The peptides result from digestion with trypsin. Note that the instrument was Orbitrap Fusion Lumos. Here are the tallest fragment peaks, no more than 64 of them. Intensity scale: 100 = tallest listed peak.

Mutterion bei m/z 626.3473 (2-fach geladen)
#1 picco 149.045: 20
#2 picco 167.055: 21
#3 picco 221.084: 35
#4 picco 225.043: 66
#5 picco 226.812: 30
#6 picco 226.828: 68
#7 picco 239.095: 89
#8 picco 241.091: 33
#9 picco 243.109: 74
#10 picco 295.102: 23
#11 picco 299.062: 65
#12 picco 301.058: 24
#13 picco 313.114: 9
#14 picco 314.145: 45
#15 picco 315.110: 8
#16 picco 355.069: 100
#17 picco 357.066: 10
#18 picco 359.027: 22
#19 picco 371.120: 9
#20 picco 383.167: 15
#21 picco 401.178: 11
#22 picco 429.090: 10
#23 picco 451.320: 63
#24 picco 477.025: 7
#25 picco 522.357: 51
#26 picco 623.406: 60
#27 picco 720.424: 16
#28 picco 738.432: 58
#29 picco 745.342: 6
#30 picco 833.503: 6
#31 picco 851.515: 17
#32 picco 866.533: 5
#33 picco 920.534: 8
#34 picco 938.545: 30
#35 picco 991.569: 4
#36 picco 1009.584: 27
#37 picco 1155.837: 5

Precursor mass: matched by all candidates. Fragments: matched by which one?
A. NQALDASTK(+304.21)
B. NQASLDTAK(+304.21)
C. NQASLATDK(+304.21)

Answer: B

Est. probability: 99%
Annotation: 243.11 b2, 451.32 y1, 623.41 y3, 738.43 y4, 522.36 y2, 314.15 b3, 938.55 y6, 1009.58 y7, 851.52 y5, 720.42 y4-H2O, 383.17 b4-H2O, 401.18 b4, 920.53 y6-H2O, 833.50 y5-H2O, 991.57 y7-H2O